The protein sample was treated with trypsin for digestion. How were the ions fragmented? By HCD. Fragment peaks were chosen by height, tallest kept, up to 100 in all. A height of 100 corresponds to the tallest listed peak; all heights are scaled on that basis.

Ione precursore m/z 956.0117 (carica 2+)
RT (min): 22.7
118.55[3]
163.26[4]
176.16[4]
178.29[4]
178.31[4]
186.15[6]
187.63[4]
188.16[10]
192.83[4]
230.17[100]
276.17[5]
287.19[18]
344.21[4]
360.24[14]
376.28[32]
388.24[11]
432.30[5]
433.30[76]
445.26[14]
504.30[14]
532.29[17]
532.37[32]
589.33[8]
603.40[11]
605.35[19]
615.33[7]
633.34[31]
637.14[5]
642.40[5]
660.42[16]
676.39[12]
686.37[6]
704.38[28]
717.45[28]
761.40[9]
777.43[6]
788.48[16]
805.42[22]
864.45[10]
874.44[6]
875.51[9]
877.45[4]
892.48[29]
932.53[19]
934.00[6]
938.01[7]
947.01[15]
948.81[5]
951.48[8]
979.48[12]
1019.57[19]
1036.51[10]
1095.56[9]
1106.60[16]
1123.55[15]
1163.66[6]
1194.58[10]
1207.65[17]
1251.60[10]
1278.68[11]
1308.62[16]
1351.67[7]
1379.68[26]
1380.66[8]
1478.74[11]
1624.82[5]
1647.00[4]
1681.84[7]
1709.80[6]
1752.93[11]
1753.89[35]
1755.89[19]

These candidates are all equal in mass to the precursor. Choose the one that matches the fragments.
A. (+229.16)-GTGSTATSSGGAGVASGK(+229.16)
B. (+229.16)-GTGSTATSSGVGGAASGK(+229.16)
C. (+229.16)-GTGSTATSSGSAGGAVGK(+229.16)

C, i.e. (+229.16)-GTGSTATSSGSAGGAVGK(+229.16). Matched b and y ion counts: 19 for A, 19 for B and 28 for C.

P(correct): 0.99
Identified fragments: 230.17 [intact tag], 287.19 [b1], 360.24 [a2], 376.28 [y1], 388.24 [b2], 433.30 [y2], 445.26 [b3], 504.30 [a4], 532.29 [b4], 532.37 [y3], 603.40 [y4], 605.35 [a5], 615.33 [b5-H2O], 633.34 [b5], 660.42 [y5], 676.39 [a6], 686.37 [b6-H2O], 704.38 [b6], 717.45 [y6], 777.43 [a7], 788.48 [y7], 805.42 [b7], 874.44 [b8-H2O], 875.51 [y8], 932.53 [y9], 947.01 [precursor-H2O++], 979.48 [b9], 1019.57 [y10], 1036.51 [b10], 1106.60 [y11], 1123.55 [b11], 1194.58 [b12], 1207.65 [y12], 1251.60 [b13], 1278.68 [y13], 1308.62 [b14], 1478.74 [b16], 1624.82 [y17]